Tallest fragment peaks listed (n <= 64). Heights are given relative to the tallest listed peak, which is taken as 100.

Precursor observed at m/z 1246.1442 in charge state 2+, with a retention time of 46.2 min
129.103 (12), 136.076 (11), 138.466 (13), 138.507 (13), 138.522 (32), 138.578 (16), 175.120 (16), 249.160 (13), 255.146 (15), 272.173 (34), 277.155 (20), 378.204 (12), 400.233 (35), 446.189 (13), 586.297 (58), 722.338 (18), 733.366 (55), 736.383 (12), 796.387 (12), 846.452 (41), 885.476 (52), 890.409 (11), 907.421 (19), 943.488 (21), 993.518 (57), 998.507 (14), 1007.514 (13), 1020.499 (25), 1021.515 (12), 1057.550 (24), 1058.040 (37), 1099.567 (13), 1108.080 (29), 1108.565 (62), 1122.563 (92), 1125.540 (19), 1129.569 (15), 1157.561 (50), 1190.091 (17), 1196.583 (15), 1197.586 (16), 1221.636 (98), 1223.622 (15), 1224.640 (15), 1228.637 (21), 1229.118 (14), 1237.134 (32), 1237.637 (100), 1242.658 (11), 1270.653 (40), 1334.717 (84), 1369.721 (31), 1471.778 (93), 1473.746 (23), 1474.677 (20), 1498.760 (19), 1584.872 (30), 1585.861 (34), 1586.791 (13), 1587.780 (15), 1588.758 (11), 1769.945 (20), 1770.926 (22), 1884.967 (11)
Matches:
* LYTTQDGQLHLVEFLFGEQPR, 99%
PTMs: none
Precursor error: +7.8 ppm
Matched intensity: 68%
Bonds covered: 16 of 20
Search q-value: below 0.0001
From protein: Glu/Leu/Phe/Val dehydrogenase family protein (DVU_0964, Q72DG5)
Residues: 120-140
Residues whose order the peaks leave open: L1-Y2, T4-Q5, G7-Q8, G17-E18
Peaks accounted for:
129.103 12 none
136.076 11 imm(Y)
138.466 13 none
138.507 13 none
138.522 32 none
138.578 16 none
175.120 16 y1
249.160 13 a2
255.146 15 y2-17
272.173 34 y2
277.155 20 b2
378.204 12 b3
400.233 35 y3
446.189 13 int TTQD
586.297 58 y5
722.338 18 b6
733.366 55 y6
736.383 12 none
796.387 12 none
846.452 41 y7
885.476 52 y15(2+)
890.409 11 none
907.421 19 b8
943.488 21 none
993.518 57 y8
998.507 14 y17-17(2+)
1007.514 13 none
1020.499 25 b9
1021.515 12 none
1057.550 24 y18(2+)
1058.040 37 none
1099.567 13 none
1108.080 29 none
1108.565 62 none
1122.563 92 y9
1125.540 19 none
1129.569 15 a10
1157.561 50 b10
1190.091 17 none
1196.583 15 none
1197.586 16 none
1221.636 98 y10
1223.622 15 none
1224.640 15 none
1228.637 21 none
1229.118 14 none
1237.134 32 precursor-18(2+)
1237.637 100 precursor-17(2+)
1242.658 11 a11
1270.653 40 b11
1334.717 84 y11
1369.721 31 b12
1471.778 93 y12
1473.746 23 none
1474.677 20 none
1498.760 19 b13
1584.872 30 y13
1585.861 34 none
1586.791 13 none
1587.780 15 none
1588.758 11 none
1769.945 20 y15
1770.926 22 none
1884.967 11 y16

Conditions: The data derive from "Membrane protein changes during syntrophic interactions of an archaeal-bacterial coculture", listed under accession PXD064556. The study covers Nitratidesulfovibrio vulgaris str. Hildenborough and Methanococcus maripaludis S2. Experimental condition: material: whole cells; medium: CCMA medium, anaerobic, 37 °C; time: stationary phase. The protease used was trypsin. Acquired on Orbitrap Exploris 480 with HCD.